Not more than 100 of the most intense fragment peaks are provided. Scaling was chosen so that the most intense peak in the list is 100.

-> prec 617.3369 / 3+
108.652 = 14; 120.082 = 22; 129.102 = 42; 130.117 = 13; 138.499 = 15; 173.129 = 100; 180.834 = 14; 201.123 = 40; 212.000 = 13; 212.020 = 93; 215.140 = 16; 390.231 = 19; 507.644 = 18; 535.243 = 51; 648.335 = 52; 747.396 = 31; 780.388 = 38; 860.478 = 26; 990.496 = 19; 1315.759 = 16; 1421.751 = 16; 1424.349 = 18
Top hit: QVHLGNMPLLVLSSGER
Certainty: 0.90
Formula: C80H136N24O24S; Calculated monoisotopic mass: 1848.9880 Da; Error: +0.5 ppm; Explained intensity: 31%; From protein: Uncharacterized protein YqjL (yqjL, P54549); Position in protein: 170-186; Order taken from the database: Q1-M7, P8-L9, S13-R17
Peaks accounted for: 648.335 (y6), 535.243 (y5), 780.388 (b7), 747.396 (y7), 860.478 (y8), 1315.759 (b12)

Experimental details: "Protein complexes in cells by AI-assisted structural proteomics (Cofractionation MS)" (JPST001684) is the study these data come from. Derived from Bacillus subtilis subsp. subtilis str. 168. Peptides were produced with trypsin as the protease. Tandem mass spectra were obtained on Q Exactive.